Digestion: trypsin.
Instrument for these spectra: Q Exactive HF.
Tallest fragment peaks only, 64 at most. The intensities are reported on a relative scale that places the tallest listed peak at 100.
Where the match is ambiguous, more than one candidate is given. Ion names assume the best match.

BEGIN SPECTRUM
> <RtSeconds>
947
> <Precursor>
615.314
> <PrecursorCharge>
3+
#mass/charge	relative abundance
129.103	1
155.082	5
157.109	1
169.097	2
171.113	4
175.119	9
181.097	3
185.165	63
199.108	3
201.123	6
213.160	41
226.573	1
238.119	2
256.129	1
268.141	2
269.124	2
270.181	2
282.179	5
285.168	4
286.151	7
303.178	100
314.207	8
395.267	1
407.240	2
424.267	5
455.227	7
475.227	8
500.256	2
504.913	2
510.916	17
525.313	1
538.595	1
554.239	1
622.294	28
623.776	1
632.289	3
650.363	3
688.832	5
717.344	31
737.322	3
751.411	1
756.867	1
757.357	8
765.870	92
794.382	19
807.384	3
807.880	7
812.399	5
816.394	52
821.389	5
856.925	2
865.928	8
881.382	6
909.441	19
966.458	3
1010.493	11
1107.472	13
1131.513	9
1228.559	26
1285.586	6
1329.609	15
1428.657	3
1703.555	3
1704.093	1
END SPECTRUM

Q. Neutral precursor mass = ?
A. With 1.00728 as the proton mass, (m/z − 1.00728) × 3 = 1842.920 Da.

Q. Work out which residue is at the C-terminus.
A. Arginine [R].

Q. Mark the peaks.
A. 175.119: y1 | 303.178: y2 | 475.227: y4 | 238.119: y4++ | 622.294: y5 | 737.322: y6 | 881.382: y8 | 1107.472: y10 | 554.239: y10++ | 632.289: y11++ | 688.832: y12++ | 717.344: y13++ | 765.870: y14++ | 510.916: y14+++ | 816.394: y15++ | 865.928: y16++ | 213.160: b2 | 314.207: b3 | 157.109: y1-H2O | 285.168: y2-H2O | 286.151: y2-NH3 | 623.776: y11-NH3++ | 756.867: y14-H2O++ | 757.357: y14-NH3++ | 807.384: y15-H2O++ | 807.880: y15-NH3++ | 856.925: y16-H2O++ | 185.165: a2 | 155.082: internal PG | 171.113: internal GI | 181.097: internal TP-H2O | 199.108: internal TP | 201.123: internal VT | 256.129: internal TPG | 424.267: internal PGIR | 650.363: internal PGIRPE

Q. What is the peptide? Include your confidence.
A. LVTPGIRPEGSDFGDQR
Probability: 0.99